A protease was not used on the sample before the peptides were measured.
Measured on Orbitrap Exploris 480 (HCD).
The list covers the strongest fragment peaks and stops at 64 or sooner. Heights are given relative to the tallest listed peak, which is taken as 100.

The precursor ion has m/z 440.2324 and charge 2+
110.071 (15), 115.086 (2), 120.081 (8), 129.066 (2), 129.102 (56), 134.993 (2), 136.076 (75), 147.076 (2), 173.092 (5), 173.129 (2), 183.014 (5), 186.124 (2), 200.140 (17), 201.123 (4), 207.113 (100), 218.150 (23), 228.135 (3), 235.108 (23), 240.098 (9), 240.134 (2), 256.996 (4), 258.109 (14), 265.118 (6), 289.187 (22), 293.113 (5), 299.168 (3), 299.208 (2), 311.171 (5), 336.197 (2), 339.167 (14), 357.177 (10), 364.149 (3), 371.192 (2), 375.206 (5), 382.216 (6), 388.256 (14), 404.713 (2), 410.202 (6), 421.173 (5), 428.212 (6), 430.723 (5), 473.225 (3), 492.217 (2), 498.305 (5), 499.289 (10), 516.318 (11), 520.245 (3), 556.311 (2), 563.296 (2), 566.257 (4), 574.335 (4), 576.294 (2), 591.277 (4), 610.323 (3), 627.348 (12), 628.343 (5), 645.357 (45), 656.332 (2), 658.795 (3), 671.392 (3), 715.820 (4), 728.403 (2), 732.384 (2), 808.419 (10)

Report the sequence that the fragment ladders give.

The uncharged mass of the precursor at m/z 440.2324 (2+) is 878.450 Da.

The y series goes from the C-terminus, and its starting value is water plus a proton (19.018):
y2 218.150: +199.132 = possibly A + K (order not shown)
y3 289.187: +71.037 = A
y4 388.256: +99.069 = V
y5 516.318: +128.062 = Q
y6 645.357: +129.039 = E
y7 808.419: +163.062 = Y
End of the y ladder to MH+: 71.04 = A

b series, N-terminal residue first, counted from a proton (1.007):
b2 235.108: +234.101 = possibly A + Y, or F + S, or H + P (order not shown)
b3 364.149: +129.041 = E
b5 591.277: +227.128 = possibly A + R, or L/I + N, or Q + V (order not shown)
The whole peptide (MH+ - H2O) lies 270.17 above the last b ion, matching an unassigned stretch

That gives AYEQVA{199.132}; these steps do not settle the rest.

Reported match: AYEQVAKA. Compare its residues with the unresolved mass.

199.132: KA, 199.132 by calculation
Peptide mass: 878.450 Da (calculated).

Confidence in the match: 0.99
Fragment assignments: {"136.08": "immonium Y", "200.14": "y2-H2O", "201.12": "y2-NH3", "207.11": "a2", "218.15": "y2", "228.14": "int. QV", "235.11": "b2", "240.10": "int. EQ-H2O", "258.11": "int. EQ", "265.12": "int. YE-CO", "289.19": "y3", "293.11": "int. YE", "299.21": "int. VAK", "339.17": "int. EQV-H2O", "357.18": "int. EQV", "364.15": "b3", "388.26": "y4", "404.71": "y7 2+", "421.17": "int. YEQ", "428.21": "int. EQVA", "499.29": "y5-NH3", "516.32": "y5", "591.28": "b5", "627.35": "y6-H2O", "645.36": "y6", "808.42": "y7"}